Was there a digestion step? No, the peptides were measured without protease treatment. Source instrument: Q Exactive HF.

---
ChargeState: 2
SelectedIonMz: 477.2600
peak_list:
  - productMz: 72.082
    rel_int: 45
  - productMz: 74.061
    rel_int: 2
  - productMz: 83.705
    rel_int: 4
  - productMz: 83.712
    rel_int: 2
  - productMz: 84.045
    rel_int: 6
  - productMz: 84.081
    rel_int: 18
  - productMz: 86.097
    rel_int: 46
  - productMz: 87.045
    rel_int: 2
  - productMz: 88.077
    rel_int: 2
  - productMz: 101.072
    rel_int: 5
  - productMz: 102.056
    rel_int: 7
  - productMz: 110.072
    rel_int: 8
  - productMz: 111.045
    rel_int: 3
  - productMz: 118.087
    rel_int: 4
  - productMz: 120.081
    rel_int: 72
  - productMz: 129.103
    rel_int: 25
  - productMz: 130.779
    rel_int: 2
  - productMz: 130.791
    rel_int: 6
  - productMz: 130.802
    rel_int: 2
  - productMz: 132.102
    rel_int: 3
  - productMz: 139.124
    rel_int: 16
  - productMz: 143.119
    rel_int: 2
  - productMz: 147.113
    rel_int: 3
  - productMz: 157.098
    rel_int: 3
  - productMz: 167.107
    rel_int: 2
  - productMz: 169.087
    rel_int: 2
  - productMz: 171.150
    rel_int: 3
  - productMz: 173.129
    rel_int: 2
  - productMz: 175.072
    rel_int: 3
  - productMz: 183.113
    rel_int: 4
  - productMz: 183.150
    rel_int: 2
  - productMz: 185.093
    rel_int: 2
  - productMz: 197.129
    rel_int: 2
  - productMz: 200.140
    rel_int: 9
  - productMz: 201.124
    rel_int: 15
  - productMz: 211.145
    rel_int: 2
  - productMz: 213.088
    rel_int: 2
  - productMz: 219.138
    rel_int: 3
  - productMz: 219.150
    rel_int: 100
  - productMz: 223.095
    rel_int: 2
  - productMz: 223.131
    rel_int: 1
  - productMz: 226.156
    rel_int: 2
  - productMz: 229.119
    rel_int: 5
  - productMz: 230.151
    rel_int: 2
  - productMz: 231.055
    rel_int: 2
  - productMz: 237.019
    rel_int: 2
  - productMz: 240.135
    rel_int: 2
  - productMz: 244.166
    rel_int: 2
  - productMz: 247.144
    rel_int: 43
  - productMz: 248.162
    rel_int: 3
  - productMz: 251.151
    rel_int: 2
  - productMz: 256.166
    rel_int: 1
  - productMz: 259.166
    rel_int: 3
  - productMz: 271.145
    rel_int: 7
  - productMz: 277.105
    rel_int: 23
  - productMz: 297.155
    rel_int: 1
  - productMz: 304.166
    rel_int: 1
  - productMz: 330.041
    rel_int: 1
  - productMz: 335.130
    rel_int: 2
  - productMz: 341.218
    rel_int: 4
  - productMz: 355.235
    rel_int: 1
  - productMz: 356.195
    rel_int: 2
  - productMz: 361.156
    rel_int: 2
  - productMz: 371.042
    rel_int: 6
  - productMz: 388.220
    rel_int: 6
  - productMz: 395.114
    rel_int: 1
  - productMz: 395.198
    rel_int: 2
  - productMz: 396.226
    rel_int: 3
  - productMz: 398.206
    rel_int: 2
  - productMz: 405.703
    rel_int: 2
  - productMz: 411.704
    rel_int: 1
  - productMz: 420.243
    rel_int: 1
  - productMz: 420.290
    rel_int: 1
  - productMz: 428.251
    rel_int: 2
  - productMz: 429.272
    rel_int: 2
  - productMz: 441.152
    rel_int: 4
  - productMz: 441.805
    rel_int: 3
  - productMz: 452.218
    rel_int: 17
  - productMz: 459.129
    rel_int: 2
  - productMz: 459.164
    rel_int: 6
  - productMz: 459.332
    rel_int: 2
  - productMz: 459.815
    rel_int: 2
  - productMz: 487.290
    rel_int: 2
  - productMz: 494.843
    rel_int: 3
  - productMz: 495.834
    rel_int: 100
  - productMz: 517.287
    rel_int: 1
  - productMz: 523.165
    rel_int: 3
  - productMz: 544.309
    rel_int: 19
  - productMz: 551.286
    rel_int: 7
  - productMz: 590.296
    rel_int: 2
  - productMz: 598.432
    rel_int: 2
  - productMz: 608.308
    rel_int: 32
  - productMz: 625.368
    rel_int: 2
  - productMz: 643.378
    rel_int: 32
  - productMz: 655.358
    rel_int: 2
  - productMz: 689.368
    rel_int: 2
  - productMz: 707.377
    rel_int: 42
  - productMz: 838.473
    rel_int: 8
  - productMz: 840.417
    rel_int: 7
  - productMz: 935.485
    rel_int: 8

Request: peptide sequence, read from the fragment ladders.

The precursor m/z of 477.2600 at charge 2+ translates to a neutral mass of 952.505 Da.

Here is the y series, read from the C-terminus and starting from water plus a proton (19.018):
y1 147.113: +128.095 = K
y2 248.162: +101.049 = T
y3 395.198: +147.036 = M(+15.99)
y4 452.218: +57.020 = G
y5 551.286: +99.068 = V
y6 608.308: +57.022 = G
y7 707.377: +99.069 = V
Gap between the last y ion and the whole peptide (MH+): 246.14 = a gap that may be F + V (this step gives no order)

The steps fix [246.14 Da]VGVGM[Oxidation]TK, where a mass stands for residues that they leave open.

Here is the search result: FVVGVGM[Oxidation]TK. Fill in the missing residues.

FV accounts for the 246.14 gap (calc. 246.137).
The whole peptide comes to 952.505 Da, against 952.505 measured.

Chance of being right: 99%
Fragment annotation: 219.150 a2 | 120.081 imm. F | 72.082 imm. V | 247.144 b2 | 707.377 y7 | 643.378 y7-CH4SO | 608.308 y6 | 129.103 y1-H2O | 544.309 y6-CH4SO | 84.081 imm. K-NH3 | 452.218 y4 | 551.286 y5 | 388.220 y4-CH4SO | 248.162 y2 | 147.113 y1 | 157.098 int(VG) | 689.368 y7-H2O | 487.290 y5-CH4SO | 74.061 imm. T | 361.156 int(GVGM[Oxidation]) | 590.296 y6-H2O | 395.198 y3 | 230.151 y2-H2O | 256.166 int(VVG) | 355.235 int(VVGV)